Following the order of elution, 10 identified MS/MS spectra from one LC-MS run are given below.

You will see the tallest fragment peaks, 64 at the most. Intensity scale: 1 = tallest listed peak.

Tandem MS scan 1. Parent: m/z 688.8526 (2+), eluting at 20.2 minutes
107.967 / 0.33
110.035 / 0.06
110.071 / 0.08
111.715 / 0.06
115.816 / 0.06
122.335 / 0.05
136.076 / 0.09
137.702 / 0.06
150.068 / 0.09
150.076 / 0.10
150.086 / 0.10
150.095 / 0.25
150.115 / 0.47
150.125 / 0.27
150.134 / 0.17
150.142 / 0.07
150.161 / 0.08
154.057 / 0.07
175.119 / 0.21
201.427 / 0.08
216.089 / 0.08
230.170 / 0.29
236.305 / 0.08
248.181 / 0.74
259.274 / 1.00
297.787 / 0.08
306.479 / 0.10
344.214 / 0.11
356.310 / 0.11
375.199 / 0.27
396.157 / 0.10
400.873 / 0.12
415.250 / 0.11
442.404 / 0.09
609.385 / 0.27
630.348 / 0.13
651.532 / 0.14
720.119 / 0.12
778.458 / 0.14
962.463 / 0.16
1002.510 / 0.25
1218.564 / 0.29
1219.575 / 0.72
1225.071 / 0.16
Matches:
1. [TMT6plex]-NASAGGSLDAER	highly likely, 90%
Ion assignments: {"175.119": "y1", "375.199": "y3", "962.463": "y10", "344.214": "b1", "415.250": "b2", "630.348": "b5", "1002.510": "b9", "230.170": "cleaved tag"}

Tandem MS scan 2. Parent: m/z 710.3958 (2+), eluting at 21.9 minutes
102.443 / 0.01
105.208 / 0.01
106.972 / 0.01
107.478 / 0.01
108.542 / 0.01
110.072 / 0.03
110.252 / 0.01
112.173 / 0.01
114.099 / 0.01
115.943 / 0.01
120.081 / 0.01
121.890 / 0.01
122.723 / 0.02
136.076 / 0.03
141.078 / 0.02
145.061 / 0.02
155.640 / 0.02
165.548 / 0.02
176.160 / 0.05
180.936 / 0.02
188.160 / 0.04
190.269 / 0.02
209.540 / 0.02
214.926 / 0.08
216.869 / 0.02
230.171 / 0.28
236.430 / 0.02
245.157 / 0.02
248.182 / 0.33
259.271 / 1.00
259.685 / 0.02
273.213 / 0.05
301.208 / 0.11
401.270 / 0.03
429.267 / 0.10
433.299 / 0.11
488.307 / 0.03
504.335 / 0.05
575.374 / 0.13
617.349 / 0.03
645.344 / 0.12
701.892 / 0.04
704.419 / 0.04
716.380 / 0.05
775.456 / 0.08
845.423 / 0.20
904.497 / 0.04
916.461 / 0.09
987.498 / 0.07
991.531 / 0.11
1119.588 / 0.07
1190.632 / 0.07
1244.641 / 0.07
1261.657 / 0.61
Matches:
1. [TMT6plex]-AQSEAEAAGK[TMT6plex]	almost certain, 99%
Ion assignments: {"433.299": "y2", "504.335": "y3", "575.374": "y4", "704.419": "y5", "775.456": "y6", "904.497": "y7", "991.531": "y8", "1119.588": "y9", "301.208": "b1", "429.267": "b2", "645.344": "b4", "716.380": "b5", "845.423": "b6", "916.461": "b7", "987.498": "b8", "273.213": "a1", "401.270": "a2", "488.307": "a3", "617.349": "a4", "701.892": "precursor-NH3++", "230.171": "cleaved tag"}

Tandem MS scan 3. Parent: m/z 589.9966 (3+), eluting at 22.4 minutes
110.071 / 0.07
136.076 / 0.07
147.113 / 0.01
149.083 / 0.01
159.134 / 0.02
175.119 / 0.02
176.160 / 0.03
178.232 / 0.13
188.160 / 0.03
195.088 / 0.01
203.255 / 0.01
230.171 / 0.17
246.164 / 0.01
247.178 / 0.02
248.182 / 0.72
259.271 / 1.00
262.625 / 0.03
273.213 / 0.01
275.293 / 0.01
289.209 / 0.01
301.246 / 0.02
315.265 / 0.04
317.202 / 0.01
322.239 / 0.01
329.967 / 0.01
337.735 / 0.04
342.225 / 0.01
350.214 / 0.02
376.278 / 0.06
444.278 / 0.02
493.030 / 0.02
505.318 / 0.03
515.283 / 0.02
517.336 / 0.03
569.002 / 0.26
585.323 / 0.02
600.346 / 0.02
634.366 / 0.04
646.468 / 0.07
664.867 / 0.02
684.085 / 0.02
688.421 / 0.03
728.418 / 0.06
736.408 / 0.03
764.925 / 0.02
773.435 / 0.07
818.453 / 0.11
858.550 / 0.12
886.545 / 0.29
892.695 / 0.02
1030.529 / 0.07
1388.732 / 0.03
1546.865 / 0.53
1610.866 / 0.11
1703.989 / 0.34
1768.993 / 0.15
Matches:
1. [TMT6plex]-SK[TMT6plex]PDM[Oxidation]TEEK[TMT6plex]	highly likely, 90%
Ion assignments: {"376.278": "y1", "505.318": "y2", "634.366": "y3", "317.202": "b1", "337.735": "b2++", "886.545": "b4", "818.453": "y5-CH4SO", "1030.529": "y7-CH4SO", "289.209": "a1", "646.468": "a2", "858.550": "a4", "230.171": "cleaved tag"}

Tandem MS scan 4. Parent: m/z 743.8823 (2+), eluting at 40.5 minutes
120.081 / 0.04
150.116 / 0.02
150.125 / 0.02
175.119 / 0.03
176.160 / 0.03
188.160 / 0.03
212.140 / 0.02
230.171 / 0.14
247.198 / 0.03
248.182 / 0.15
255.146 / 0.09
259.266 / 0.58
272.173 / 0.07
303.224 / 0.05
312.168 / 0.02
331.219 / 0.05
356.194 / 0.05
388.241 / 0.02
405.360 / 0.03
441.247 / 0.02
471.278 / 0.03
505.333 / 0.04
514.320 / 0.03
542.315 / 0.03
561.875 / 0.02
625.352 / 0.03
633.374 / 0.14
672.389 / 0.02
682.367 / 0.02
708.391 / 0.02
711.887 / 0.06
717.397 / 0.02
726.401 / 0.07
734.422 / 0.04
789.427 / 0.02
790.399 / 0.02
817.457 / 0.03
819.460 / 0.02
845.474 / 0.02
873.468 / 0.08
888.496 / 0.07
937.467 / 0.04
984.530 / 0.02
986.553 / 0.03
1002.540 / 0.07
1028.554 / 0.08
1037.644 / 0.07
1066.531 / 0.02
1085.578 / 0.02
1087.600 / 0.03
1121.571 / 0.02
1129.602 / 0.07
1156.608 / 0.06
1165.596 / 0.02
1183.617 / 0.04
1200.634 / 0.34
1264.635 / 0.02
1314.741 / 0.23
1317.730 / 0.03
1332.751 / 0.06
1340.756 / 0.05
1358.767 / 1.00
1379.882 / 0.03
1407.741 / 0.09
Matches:
1. [TMT6plex]-TGM[Oxidation]AM[Oxidation]TFITPR	highly likely, 90%
Ion assignments: {"175.119": "y1", "272.173": "y2", "633.374": "y5", "734.422": "y6", "331.219": "b1", "388.241": "b2", "255.146": "y2-NH3", "356.194": "y3-NH3", "717.397": "y6-NH3", "817.457": "y7-CH4SO", "888.496": "y8-CH4SO", "471.278": "b3-CH4SO", "542.315": "b4-CH4SO", "790.399": "b6-CH4SO", "937.467": "b7-CH4SO", "303.224": "a1", "711.887": "precursor-CH4SO++", "120.081": "imm F", "230.171": "cleaved tag"}

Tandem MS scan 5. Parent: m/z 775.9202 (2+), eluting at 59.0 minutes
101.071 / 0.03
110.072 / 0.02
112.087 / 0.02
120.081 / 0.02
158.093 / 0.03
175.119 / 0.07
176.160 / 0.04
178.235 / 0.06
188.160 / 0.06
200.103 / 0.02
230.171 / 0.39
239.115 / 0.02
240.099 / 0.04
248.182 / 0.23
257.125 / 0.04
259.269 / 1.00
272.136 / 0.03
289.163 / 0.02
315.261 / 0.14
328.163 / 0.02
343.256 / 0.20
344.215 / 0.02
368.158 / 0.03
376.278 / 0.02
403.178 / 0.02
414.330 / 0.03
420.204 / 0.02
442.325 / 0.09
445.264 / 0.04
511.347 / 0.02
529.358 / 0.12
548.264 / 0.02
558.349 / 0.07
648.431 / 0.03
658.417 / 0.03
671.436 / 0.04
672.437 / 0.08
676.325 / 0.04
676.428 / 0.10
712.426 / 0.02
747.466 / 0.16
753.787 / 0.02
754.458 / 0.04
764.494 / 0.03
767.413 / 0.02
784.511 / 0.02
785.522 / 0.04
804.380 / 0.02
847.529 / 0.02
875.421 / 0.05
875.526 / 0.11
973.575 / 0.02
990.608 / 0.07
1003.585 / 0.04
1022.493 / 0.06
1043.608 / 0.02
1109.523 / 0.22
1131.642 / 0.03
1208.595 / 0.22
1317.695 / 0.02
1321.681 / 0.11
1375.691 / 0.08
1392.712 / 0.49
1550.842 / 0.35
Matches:
1. [TMT6plex]-LVSFAQQQMGGR	almost certain, 99%
Ion assignments: {"175.119": "y1", "289.163": "y3", "420.204": "y4", "548.264": "y5", "676.325": "y6", "804.380": "y7", "875.421": "y8", "1022.493": "y9", "1109.523": "y10", "1208.595": "y11", "343.256": "b1", "442.325": "b2", "529.358": "b3", "676.428": "b4", "747.466": "b5", "875.526": "b6", "1003.585": "b7", "1131.642": "b8", "158.093": "y1-NH3", "272.136": "y3-NH3", "403.178": "y4-NH3", "511.347": "b3-H2O", "658.417": "b4-H2O", "315.261": "a1", "414.330": "a2", "648.431": "a4", "847.529": "a6", "767.413": "precursor-NH3++", "1550.842": "precursor", "328.163": "int AQQ", "101.071": "imm Q", "112.087": "imm R-NH3", "120.081": "imm F", "230.171": "cleaved tag"}

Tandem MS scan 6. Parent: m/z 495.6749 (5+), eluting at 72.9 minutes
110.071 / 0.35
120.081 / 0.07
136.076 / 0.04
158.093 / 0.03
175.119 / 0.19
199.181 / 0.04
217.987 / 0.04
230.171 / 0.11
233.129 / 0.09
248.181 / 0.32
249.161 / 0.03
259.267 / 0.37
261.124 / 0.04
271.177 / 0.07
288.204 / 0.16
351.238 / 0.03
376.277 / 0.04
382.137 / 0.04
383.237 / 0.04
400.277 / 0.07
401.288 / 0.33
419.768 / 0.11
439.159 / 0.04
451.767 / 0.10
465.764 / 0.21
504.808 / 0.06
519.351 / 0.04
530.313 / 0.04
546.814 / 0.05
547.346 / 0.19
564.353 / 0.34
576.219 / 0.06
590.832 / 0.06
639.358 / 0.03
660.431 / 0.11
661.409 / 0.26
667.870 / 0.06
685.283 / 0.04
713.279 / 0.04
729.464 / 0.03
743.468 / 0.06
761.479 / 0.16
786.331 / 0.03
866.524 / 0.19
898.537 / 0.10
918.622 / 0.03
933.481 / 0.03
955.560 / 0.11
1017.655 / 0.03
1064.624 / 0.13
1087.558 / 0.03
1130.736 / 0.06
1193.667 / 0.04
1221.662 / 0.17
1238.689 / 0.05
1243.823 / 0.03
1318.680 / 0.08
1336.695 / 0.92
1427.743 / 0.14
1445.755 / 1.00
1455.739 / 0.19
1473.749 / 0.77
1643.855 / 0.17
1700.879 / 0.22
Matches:
1. [TMT6plex]-GLFITHGHEDHIGGIPYLLR	almost certain, 99%
Ion assignments: {"175.119": "y1", "288.204": "y2", "401.288": "y3", "564.353": "y4", "661.409": "y5", "400.277": "b2", "547.346": "b3", "660.431": "b4", "761.479": "b5", "898.537": "b6", "955.560": "b7", "546.814": "b8++", "1221.662": "b9", "1336.695": "b10", "1473.749": "b11", "1643.855": "b13", "1700.879": "b14", "158.093": "y1-NH3", "271.177": "y2-NH3", "743.468": "b5-H2O", "1318.680": "b10-H2O", "1455.739": "b11-H2O", "519.351": "a3", "1193.667": "a9", "1445.755": "a11", "233.129": "int PY-CO", "261.124": "int PY", "382.137": "int HED", "439.159": "int GHED", "110.071": "imm H", "120.081": "imm F", "136.076": "imm Y", "230.171": "cleaved tag"}

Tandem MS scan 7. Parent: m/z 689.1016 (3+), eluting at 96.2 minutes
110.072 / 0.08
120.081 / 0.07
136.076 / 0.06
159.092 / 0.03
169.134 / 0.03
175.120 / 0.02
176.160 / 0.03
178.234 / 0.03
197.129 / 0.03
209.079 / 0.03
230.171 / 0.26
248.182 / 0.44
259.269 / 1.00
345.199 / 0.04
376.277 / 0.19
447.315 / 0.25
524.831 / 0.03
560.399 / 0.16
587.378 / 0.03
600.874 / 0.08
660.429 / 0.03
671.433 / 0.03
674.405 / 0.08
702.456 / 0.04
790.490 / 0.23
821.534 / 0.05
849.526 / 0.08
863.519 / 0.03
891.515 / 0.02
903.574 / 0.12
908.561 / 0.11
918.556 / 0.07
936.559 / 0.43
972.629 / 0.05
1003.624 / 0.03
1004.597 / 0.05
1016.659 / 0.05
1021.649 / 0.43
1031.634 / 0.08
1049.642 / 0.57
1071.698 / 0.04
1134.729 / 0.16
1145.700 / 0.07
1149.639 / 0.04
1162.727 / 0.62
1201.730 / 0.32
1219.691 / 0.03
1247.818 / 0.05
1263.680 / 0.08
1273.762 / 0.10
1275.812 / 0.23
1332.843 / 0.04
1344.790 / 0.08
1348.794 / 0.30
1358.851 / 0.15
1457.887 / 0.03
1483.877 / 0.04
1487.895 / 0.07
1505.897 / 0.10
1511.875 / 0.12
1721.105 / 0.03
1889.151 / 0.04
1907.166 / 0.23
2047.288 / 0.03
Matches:
1. [TMT6plex]-DK[TMT6plex]FSLLLTEIAK[TMT6plex]	almost certain, 99%
Ion assignments: {"376.277": "y1", "447.315": "y2", "560.399": "y3", "790.490": "y5", "903.574": "y6", "1016.659": "y7", "1721.105": "y11", "345.199": "b1", "702.456": "b2", "849.526": "b3", "936.559": "b4", "1049.642": "b5", "1162.727": "b6", "1275.812": "b7", "1505.897": "b9", "671.433": "y4-H2O", "918.556": "b4-H2O", "1031.634": "b5-H2O", "1145.700": "b6-NH3", "1358.851": "b8-H2O", "1487.895": "b9-H2O", "821.534": "a3", "908.561": "a4", "1021.649": "a5", "1134.729": "a6", "1247.818": "a7", "120.081": "imm F", "230.171": "cleaved tag"}

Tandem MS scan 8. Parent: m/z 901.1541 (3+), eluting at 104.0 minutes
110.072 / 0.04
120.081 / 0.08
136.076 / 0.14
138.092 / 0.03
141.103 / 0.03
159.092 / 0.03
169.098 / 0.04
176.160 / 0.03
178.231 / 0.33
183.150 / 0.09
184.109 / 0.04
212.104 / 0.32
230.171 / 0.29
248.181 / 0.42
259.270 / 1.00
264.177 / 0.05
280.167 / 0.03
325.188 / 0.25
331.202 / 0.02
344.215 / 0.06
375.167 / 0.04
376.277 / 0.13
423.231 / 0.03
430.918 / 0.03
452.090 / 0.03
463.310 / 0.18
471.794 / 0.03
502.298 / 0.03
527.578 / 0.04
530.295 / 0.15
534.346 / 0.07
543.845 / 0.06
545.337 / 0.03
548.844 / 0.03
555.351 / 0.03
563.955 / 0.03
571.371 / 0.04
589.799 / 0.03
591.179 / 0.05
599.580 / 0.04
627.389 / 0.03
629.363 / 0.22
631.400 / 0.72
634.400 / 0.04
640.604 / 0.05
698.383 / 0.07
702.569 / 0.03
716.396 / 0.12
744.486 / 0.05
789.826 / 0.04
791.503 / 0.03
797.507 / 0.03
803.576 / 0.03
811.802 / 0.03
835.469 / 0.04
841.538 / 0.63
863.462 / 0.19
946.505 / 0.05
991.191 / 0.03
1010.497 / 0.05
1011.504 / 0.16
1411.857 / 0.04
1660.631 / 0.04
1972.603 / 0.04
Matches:
1. [TMT6plex]-NWVSFM[Oxidation]YSYPNLIPLPASK[TMT6plex]	almost certain, 99%
Ion assignments: {"376.277": "y1", "463.310": "y2", "534.346": "y3", "631.400": "y4", "744.486": "y5", "841.538": "y6", "344.215": "b1", "530.295": "b2", "629.363": "b3", "716.396": "b4", "863.462": "b5", "1010.497": "b6", "698.383": "b4-H2O", "946.505": "b6-CH4SO", "502.298": "a2", "835.469": "a5", "141.103": "int PA-CO", "169.098": "int PA", "184.109": "int PN-CO", "212.104": "int PN", "325.188": "int PNL", "375.167": "int YPN", "120.081": "imm F", "136.076": "imm Y", "159.092": "imm W", "230.171": "cleaved tag"}

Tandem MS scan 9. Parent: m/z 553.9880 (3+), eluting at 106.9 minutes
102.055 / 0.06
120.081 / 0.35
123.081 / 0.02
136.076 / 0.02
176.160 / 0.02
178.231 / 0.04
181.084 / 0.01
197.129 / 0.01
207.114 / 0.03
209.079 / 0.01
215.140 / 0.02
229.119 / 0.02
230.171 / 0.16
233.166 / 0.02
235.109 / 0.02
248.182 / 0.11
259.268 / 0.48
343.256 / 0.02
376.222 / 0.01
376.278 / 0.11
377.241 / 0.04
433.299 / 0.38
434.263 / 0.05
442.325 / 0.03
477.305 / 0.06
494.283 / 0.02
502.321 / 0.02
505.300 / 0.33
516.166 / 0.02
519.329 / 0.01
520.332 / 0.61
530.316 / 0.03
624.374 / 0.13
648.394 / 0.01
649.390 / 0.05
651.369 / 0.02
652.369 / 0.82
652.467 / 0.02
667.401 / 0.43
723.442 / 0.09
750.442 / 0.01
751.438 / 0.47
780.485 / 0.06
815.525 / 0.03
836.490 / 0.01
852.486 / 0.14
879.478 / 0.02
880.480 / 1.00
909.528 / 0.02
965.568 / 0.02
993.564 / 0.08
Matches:
1. [TMT6plex]-FGAFVEIFSGK[TMT6plex]	almost certain, 99%
Ion assignments: {"376.278": "y1", "433.299": "y2", "520.332": "y3", "667.401": "y4", "780.485": "y5", "909.528": "y6", "377.241": "b1", "434.263": "b2", "505.300": "b3", "652.369": "b4", "751.438": "b5", "880.480": "b6", "993.564": "b7", "502.321": "y3-H2O", "649.390": "y4-H2O", "477.305": "a3", "624.374": "a4", "723.442": "a5", "852.486": "a6", "965.568": "a7", "207.114": "int FS-CO", "229.119": "int VE", "235.109": "int FS", "102.055": "imm E", "120.081": "imm F", "230.171": "cleaved tag"}

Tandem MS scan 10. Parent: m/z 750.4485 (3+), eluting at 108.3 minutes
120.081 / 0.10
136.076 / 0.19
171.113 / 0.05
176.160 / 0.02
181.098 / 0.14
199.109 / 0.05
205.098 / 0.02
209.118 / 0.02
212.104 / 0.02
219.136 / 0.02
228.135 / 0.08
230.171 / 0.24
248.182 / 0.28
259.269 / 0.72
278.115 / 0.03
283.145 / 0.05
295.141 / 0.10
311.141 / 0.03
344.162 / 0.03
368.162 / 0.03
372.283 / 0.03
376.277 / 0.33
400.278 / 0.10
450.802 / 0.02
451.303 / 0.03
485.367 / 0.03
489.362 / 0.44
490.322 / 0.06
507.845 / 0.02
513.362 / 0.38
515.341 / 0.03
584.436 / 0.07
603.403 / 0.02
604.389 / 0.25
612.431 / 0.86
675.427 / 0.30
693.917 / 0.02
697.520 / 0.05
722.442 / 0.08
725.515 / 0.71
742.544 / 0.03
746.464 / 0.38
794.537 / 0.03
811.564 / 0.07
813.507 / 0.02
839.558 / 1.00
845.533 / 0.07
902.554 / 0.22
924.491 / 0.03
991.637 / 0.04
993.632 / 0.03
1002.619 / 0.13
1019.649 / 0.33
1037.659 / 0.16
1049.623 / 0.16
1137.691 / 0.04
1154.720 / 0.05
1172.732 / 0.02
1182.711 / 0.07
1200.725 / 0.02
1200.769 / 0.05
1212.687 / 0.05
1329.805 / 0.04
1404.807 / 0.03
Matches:
1. [TMT6plex]-GLLVINPTYFGVAADLK[TMT6plex]	almost certain, 99%
Ion assignments: {"376.277": "y1", "489.362": "y2", "604.389": "y3", "675.427": "y4", "746.464": "y5", "845.533": "y6", "902.554": "y7", "1049.623": "y8", "1212.687": "y9", "400.278": "b2", "513.362": "b3", "612.431": "b4", "725.515": "b5", "839.558": "b6", "1037.659": "b8", "1200.725": "b9", "1404.807": "b11", "1019.649": "b8-H2O", "1182.711": "b9-H2O", "372.283": "a2", "485.367": "a3", "584.436": "a4", "697.520": "a5", "811.564": "a6", "1172.732": "a9", "171.113": "int VA", "181.098": "int PT-H2O", "199.109": "int PT", "205.098": "int FG", "212.104": "int NP", "228.135": "int IN", "283.145": "int YF-CO", "311.141": "int YF", "368.162": "int YFG", "120.081": "imm F", "136.076": "imm Y", "230.171": "cleaved tag"}

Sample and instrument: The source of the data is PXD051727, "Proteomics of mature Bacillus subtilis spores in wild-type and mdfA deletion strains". The sample analysed here came from Bacillus subtilis PY79. Sample details: strain: PY79; material: mature spores; extract: high pH reversed-phase peptide fraction; fraction: 8. Proteins were subjected to digestion with trypsin. Tandem mass spectra were obtained on Orbitrap Fusion.